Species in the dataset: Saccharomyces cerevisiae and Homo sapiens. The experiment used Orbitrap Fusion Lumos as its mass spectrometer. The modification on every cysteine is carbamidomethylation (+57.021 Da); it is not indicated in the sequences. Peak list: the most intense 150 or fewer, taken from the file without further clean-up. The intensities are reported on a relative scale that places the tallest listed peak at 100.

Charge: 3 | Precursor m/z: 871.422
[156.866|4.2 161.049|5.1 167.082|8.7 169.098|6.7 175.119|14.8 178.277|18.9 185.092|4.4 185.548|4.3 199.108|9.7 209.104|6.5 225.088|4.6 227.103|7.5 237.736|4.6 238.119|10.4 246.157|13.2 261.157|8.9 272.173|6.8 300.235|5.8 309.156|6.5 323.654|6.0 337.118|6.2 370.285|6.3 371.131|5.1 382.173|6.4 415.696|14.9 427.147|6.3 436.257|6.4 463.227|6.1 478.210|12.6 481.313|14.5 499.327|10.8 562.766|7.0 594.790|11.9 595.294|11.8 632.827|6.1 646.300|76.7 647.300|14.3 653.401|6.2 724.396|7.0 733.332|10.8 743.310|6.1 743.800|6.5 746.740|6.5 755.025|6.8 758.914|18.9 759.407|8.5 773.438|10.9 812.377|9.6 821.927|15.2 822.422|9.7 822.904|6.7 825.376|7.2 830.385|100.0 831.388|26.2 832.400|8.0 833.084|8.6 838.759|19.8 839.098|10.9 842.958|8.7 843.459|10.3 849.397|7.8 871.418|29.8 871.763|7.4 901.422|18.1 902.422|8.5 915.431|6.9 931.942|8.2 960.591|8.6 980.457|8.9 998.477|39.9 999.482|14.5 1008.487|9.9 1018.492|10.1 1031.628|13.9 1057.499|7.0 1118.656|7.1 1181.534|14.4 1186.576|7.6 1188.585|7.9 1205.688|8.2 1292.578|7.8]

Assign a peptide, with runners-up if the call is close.
KLKEPGPPLASSQGGS[+79.9663]PAPSPAGCGGK
Confidence: near certain

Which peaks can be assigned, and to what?
167.082 int. PS-H2O, 169.098 int. PA, 185.092 int. PS, 199.108 int. EP-CO, 227.103 int. EP, 261.157 y3+, 323.654 y7++, 370.285 b3+, 415.696 y9++, 478.210 y5+, 481.313 b4-H2O+, 499.327 b4+, 562.766 y13-H3PO4++, 646.300 y7+, 647.300 y7+ M+1, 653.401 b6+, 724.396 b15++, 733.332 y8+, 758.914 b16-H3PO4++, 759.407 b16-H3PO4++ M+1, 812.377 y9-H2O+, 830.385 y9+, 831.388 y9+ M+1, 832.400 y9+ M+2, 842.958 b18-H3PO4++, 843.459 b18-H3PO4++ M+1, 871.418 prec+++, 871.763 prec+++ M+1, 901.422 y10+, 902.422 y10+ M+1, 960.591 b9+, 998.477 y11+, 999.482 y11+ M+1, 1008.487 y23-H3PO4++, 1031.628 b10+, 1118.656 b11+, 1181.534 y14-H3PO4+, 1205.688 b12+

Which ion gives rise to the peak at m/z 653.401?
m/z 653.401 = b6+; the first 6 residues (KLKEPG), charge 1+.

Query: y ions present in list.
y3, y5, y7, y8, y9, y10 and y11.